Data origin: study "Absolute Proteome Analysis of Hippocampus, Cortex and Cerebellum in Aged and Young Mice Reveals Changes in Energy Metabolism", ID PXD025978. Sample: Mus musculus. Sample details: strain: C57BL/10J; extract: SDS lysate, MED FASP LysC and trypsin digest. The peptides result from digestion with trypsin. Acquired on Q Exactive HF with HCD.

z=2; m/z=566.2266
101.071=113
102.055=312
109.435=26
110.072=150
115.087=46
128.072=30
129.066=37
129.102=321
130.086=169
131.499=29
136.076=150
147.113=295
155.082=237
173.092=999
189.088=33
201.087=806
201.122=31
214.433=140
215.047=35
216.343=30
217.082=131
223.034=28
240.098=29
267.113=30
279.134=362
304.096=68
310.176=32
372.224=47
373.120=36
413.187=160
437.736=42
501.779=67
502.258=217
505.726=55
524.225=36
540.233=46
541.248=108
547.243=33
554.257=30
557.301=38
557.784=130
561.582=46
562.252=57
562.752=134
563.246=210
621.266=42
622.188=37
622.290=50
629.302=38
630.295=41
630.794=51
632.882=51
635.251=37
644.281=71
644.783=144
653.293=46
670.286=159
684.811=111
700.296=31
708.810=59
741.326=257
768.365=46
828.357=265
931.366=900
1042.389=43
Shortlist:
  AECSAEQCYK, 99%
Modified residues: none
Error: +1.2 ppm
Matched intensity: 60%
Bond coverage: 8 of 9
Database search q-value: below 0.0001
From protein: NADP-dependent malic enzyme (Me1, P06801)
Residues: 413-422
Measured neutral mass: 1130.439 Da
Residues whose order the peaks leave open: A1-E2
Annotated peaks: a2 = 173.092, y8 = 931.366, b2 = 201.087, y1-H2O = 129.102, imm(E) = 102.055, y1 = 147.113, y7 = 828.357, y6 = 741.326, y1-NH3 = 130.086, y3 = 413.187, y5 = 670.286, imm(Y) = 136.076, imm(Q) = 101.071, y4 = 541.248, b3 = 304.096, y9-H2O = 1042.389, b4-H2O = 373.120, y2 = 310.176